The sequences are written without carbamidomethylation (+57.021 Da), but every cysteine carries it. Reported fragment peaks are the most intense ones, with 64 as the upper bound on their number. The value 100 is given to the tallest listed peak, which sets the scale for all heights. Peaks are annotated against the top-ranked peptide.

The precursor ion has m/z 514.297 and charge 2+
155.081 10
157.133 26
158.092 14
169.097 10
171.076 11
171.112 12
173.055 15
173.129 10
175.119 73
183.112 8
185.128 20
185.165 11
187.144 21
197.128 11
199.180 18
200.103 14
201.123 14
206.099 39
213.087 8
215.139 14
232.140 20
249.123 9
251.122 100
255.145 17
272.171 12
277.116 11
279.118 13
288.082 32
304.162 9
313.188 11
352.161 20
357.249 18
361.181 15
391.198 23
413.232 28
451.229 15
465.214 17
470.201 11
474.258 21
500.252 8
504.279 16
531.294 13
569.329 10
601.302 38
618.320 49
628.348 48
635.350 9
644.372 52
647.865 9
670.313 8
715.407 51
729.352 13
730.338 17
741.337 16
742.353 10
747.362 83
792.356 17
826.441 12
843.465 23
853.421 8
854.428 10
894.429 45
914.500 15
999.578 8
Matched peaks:
- y(1), 175.119
- y(6), 644.372
- y(7), 715.407
- y(8)-H2O++, 413.232
- a(2), 157.133
- y(8), 843.465
- y(2), 232.140
- b(2), 185.128
- y(9), 914.500
- y(3), 361.181
- y(1)-NH3, 158.092
- y(8)-NH3, 826.441
- b(3), 313.188
Candidate: LAQAGLLEGR
How sure: 0.99
Chemical formula: C44H78N14O14; Cleavages seen: 7 of 9; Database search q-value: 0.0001; Residues the ladder does not order: G5-L7
Likely co-fragmented peptide: MFENLSER (2+, m/z 513.24): b(2) 279.118, y(2) 304.162, y(4) 504.279, y(5) 618.320, y(6) 747.362, y(7) 894.429

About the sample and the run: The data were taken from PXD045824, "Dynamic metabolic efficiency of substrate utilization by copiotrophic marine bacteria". The study covers Alteromonas macleodii and Ruegeria pomeroyi DSS-3. Sample conditions: strain: DSS-3; material: cells; medium: acetate. The protein sample was treated with trypsin for digestion. Measurements were performed with Orbitrap Fusion as the instrument.